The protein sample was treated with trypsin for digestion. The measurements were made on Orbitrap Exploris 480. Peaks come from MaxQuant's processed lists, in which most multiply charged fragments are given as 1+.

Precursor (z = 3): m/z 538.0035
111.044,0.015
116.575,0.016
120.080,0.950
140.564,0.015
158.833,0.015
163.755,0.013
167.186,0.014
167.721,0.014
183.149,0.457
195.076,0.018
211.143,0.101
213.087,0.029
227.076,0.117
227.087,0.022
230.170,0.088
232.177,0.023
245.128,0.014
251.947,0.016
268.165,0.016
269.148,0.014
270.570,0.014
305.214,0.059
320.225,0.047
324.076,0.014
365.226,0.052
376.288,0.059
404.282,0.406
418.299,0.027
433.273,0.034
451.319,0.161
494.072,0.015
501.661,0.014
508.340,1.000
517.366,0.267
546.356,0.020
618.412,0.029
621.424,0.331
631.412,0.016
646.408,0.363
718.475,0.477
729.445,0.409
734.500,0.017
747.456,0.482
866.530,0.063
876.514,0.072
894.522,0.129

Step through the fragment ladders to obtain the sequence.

Given a precursor m/z of 538.0035 and a charge of 3+, the neutral mass equals 1610.989 Da.

y ions read from the C-terminal end; the starting point is water plus a proton (19.018):
y1 451.319: +432.301 = K(+304.21)
y2 508.340: +57.021 = G
y3 621.424: +113.084 = L/I
y4 718.475: +97.051 = P
From the final y ion to the full peptide (MH+): 893.52 = an unread stretch

Here is the b series, read from the N-terminus and starting from a proton (1.007):
b1 404.282: +403.275 = V with the terminal +304.21
b2 517.366: +113.084 = L/I
b3 646.408: +129.042 = E
b4 747.456: +101.048 = T
b5 894.522: +147.066 = F

The matched sequence, [TMTpro]-VLETFPIGK[TMTpro], has a theoretical mass of 1610.989 Da. The masses do not tell L from I, so that choice is not read from the ladders.

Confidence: 99%
Ion assignments: 120.080 Imm-F, 183.149 int. PI-CO, 211.143 int. PI, 245.128 int. FP, 268.165 int. PIG, 305.214 intact tag, 376.288 a1, 404.282 b1, 433.273 y5++, 451.319 y1, 508.340 y2, 517.366 b2, 618.412 a3, 621.424 y3, 646.408 b3, 718.475 y4, 729.445 b4-H2O, 747.456 b4, 866.530 a5, 876.514 b5-H2O, 894.522 b5